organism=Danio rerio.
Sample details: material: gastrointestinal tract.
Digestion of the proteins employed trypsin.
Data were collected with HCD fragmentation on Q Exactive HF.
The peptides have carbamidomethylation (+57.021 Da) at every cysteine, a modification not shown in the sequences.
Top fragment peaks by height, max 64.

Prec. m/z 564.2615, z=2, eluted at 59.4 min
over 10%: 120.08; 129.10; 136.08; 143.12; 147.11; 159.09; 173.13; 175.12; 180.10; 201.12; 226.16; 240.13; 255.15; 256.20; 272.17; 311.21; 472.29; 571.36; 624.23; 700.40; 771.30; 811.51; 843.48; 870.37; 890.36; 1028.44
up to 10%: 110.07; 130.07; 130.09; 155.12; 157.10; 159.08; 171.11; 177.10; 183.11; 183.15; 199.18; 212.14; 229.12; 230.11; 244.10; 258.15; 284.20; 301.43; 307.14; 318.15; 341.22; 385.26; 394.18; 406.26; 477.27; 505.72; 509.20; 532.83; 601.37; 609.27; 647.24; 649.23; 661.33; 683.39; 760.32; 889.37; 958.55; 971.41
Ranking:
1. VGTVFDDSCK, probability 90%
Elemental formula: C47H74N12O18S; Monoisotopic mass: 1126.4965 Da; Error: +10.6 ppm; Explained intensity: 29%; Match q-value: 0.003; Species: Danio rerio; Neutral mass: 1126.508 Da; Specificity: one end was not made by the enzyme; Order not shown by the fragments: none
Peak identities:
y1+: 147.11
y2+: 307.14
y3+: 394.18
y4+: 509.20
y5+: 624.23
y6+: 771.30
y7+: 870.37
y8+: 971.41
y9+: 1028.44
b2+: 157.10
b3+: 258.15
y1-NH3+: 130.09
y9-H2O++: 505.72
b3-H2O+: 240.13
a2+: 129.10
F immonium: 120.08